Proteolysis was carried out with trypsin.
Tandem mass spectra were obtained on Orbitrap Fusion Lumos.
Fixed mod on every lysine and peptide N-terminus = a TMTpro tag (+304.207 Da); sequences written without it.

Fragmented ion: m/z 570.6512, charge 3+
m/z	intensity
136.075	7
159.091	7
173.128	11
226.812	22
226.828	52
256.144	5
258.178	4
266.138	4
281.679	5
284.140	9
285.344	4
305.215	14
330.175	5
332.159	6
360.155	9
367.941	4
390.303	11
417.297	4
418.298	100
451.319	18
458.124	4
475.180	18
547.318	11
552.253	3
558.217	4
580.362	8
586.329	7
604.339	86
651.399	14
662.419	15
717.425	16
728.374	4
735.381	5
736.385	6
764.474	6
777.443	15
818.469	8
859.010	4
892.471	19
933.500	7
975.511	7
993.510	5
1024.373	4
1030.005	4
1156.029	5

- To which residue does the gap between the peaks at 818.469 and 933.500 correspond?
  The separation is 115.031, consistent with aspartate (D) at residue mass 115.027.

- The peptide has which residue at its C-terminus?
  R, arginine.

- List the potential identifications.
  1) IPFDDTLGSLTAR [99%]

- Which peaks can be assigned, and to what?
  305.215 -> cleaved tag | 330.175 -> y3-17 | 360.155 -> internal-PFD | 390.303 -> a1 | 418.298 -> b1 | 475.180 -> internal-PFDD | 547.318 -> y5 | 586.329 -> y6-18 | 604.339 -> y6 | 662.419 -> b3 | 717.425 -> y7 | 777.443 -> b4 | 818.469 -> y8 | 892.471 -> b5 | 933.500 -> y9 | 975.511 -> b6-18 | 993.510 -> b6

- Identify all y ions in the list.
  y5, y6, y7, y8 and y9.